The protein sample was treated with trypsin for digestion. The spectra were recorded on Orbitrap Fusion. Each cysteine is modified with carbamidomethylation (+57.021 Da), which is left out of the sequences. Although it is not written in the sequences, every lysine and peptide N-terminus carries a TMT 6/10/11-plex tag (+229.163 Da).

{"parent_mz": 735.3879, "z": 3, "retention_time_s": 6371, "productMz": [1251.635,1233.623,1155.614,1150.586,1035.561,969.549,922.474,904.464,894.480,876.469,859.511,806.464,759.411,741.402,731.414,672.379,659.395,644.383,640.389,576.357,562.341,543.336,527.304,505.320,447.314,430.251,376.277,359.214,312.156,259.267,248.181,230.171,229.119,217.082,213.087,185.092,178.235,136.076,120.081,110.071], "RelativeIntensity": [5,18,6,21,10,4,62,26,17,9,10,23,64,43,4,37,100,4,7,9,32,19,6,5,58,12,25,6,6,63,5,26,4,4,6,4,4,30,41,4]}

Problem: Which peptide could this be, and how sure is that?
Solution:
1. EALESYIDTFFPN(+0.98)AK 99%

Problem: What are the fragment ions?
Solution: 376.277 = y1, 447.314 = y2, 562.341 = y3, 659.395 = y4, 806.464 = y5, 359.214 = b1, 430.251 = b2, 543.336 = b3, 672.379 = b4, 759.411 = b5, 922.474 = b6, 1035.561 = b7, 1150.586 = b8, 1251.635 = b9, 741.402 = b5-H2O, 904.464 = b6-H2O, 1233.623 = b9-H2O, 644.383 = a4, 731.414 = a5, 894.480 = a6, 185.092 = internal PN(+0.98)-CO, 213.087 = internal PN(+0.98), 217.082 = internal ES, 229.119 = internal ID, 120.081 = immonium F, 136.076 = immonium Y, 230.171 = cleaved tag